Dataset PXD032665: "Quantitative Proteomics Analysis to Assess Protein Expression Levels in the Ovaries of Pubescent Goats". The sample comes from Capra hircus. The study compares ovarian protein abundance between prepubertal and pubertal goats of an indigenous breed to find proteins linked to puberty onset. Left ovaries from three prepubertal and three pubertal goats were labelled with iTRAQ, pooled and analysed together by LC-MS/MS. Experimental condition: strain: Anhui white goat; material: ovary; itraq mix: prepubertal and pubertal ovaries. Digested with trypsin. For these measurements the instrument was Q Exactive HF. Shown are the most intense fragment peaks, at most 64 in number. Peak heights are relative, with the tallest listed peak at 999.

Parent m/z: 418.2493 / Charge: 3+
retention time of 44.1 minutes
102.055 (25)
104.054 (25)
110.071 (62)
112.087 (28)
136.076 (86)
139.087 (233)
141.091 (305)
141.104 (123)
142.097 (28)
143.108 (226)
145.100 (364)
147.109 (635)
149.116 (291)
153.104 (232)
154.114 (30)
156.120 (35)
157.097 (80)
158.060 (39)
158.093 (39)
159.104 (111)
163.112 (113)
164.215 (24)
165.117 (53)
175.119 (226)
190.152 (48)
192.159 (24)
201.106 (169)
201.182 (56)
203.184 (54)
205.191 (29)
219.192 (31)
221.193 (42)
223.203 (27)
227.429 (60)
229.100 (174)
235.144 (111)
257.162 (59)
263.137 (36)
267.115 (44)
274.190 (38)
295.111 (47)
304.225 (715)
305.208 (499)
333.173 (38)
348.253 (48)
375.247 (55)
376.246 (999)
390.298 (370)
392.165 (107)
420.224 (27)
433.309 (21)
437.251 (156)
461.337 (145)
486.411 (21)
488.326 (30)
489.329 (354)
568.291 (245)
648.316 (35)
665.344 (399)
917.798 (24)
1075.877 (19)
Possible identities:
1) (+304.21)-ALVPMYVR | 99%
Chemical formula: C51[13C]7H97N14[15N]O13S; Calculated monoisotopic mass: 1251.7316 Da; Precursor mass error: -4.4 ppm; Share of listed intensity explained: 35%; Bonds covered: 7 of 7; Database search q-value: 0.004; Precursor neutral mass: 1251.726 Da; Order taken from the database: none
Fragment matches:
102.055 (25) unknown
104.054 (25) imm. M
110.071 (62) unknown
112.087 (28) imm. R-NH3
136.076 (86) imm. Y
139.087 (233) unknown
141.091 (305) unknown
141.104 (123) unknown
142.097 (28) unknown
143.108 (226) unknown
145.100 (364) unknown
147.109 (635) unknown
149.116 (291) unknown
153.104 (232) unknown
154.114 (30) unknown
156.120 (35) unknown
157.097 (80) unknown
158.060 (39) unknown
158.093 (39) y1-NH3
159.104 (111) unknown
163.112 (113) unknown
164.215 (24) unknown
165.117 (53) unknown
175.119 (226) y1
190.152 (48) unknown
192.159 (24) unknown
201.106 (169) unknown
201.182 (56) unknown
203.184 (54) unknown
205.191 (29) unknown
219.192 (31) unknown
221.193 (42) unknown
223.203 (27) unknown
227.429 (60) unknown
229.100 (174) unknown
235.144 (111) unknown
257.162 (59) y2-NH3
263.137 (36) unknown
267.115 (44) unknown
274.190 (38) y2
295.111 (47) unknown
304.225 (715) unknown
305.208 (499) unknown
333.173 (38) y5++
348.253 (48) a1
375.247 (55) unknown
376.246 (999) b1
390.298 (370) unknown
392.165 (107) PMY internal
420.224 (27) y3-NH3
433.309 (21) unknown
437.251 (156) y3
461.337 (145) a2
486.411 (21) unknown
488.326 (30) unknown
489.329 (354) b2
568.291 (245) y4
648.316 (35) y5-NH3
665.344 (399) y5
917.798 (24) unknown
1075.877 (19) unknown